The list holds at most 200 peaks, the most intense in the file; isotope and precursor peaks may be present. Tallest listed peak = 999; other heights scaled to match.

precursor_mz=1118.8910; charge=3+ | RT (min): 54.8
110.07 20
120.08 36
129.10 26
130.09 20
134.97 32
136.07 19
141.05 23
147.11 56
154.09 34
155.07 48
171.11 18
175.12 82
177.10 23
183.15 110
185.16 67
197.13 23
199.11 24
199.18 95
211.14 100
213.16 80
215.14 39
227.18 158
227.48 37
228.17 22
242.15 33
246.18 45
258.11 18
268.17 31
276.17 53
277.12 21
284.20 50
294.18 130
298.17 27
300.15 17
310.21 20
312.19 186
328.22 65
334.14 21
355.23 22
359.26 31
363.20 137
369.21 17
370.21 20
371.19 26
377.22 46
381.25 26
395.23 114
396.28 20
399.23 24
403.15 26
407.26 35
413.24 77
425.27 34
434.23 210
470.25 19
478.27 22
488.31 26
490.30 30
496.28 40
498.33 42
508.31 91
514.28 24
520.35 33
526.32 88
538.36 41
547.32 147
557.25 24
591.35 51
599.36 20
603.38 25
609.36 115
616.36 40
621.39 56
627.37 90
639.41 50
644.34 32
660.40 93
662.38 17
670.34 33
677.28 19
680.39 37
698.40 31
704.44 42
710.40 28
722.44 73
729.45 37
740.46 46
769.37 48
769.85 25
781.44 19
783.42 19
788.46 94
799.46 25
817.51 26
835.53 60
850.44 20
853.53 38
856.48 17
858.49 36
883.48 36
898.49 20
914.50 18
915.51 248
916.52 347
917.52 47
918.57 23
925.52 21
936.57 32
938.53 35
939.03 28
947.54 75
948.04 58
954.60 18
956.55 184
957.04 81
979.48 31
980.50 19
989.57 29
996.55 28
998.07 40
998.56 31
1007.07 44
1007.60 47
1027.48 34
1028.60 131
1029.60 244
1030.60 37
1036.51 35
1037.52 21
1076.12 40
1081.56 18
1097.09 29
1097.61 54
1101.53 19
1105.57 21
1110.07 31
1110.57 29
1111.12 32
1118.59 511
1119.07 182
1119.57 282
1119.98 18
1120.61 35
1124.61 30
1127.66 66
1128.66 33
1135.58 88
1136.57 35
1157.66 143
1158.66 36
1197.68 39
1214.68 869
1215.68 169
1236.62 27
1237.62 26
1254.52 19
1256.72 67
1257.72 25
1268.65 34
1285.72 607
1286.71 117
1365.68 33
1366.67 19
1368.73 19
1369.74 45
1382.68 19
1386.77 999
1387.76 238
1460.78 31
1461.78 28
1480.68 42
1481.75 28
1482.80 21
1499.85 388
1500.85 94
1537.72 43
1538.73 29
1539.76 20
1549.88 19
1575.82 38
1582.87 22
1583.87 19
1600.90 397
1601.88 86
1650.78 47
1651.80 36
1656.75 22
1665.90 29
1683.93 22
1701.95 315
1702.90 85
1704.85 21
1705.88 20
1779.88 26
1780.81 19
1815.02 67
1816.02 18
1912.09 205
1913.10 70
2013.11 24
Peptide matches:
#1 VLAAQETHEGVTEDGIEDGFEVLGEIQEIVK (confidence 99%)
Mods: none
Error: -0.1 ppm
Matched intensity: 21%
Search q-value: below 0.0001
Organism: Bos taurus
Measured neutral mass: 3353.651 Da
Stretches of unproven order: V1-L2, Q5-H8, G19-F20
Labelled peaks:
| m/z | ion |
|---|---|
| 110.07 | imm(H) |
| 120.08 | imm(F) |
| 129.10 | y1-H2O |
| 130.09 | y1-NH3 |
| 147.11 | y1 |
| 185.16 | a2 |
| 213.16 | b2 |
| 246.18 | y2 |
| 284.20 | b3 |
| 300.15 | int(GIE) |
| 334.14 | int(GFE) |
| 355.23 | b4 |
| 359.26 | y3 |
| 371.19 | int(EIQ) |
| 399.23 | int(EVLG) |
| 413.24 | int(LGEI) |
| 488.31 | y4 |
| 616.36 | y5 |
| 729.45 | y6 |
| 769.37 | b15++ |
| 850.44 | b8 |
| 858.49 | y7 |
| 898.49 | y8-NH3 |
| 915.51 | y8 |
| 979.48 | b9 |
| 1028.60 | y9 |
| 1036.51 | b10 |
| 1101.53 | y20-H2O++ |
| 1127.66 | y10 |
| 1128.66 | y10 isotope |
| 1135.58 | b11 |
| 1236.62 | b12 |
| 1237.62 | b12 isotope |
| 1256.72 | y11 |
| 1257.72 | y11 isotope |
| 1365.68 | b13 |
| 1386.77 | y12-NH3 |
| 1460.78 | y13 |
| 1461.78 | y13 isotope |
| 1480.68 | b14 |
| 1537.72 | b15 |
| 1538.73 | b15 isotope |
| 1575.82 | y14 |
| 1650.78 | b16 |
| 1651.80 | b16 isotope |
| 1704.85 | y15 |

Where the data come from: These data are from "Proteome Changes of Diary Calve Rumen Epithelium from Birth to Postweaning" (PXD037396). The sample was sourced from Bos taurus. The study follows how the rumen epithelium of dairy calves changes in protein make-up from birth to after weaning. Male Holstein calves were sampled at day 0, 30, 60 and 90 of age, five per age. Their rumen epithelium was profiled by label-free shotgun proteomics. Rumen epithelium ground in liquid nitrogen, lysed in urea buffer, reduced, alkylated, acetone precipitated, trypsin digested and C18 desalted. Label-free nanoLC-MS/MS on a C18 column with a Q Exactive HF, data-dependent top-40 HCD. Digest: trypsin. Run on Q Exactive HF, fragmented with HCD.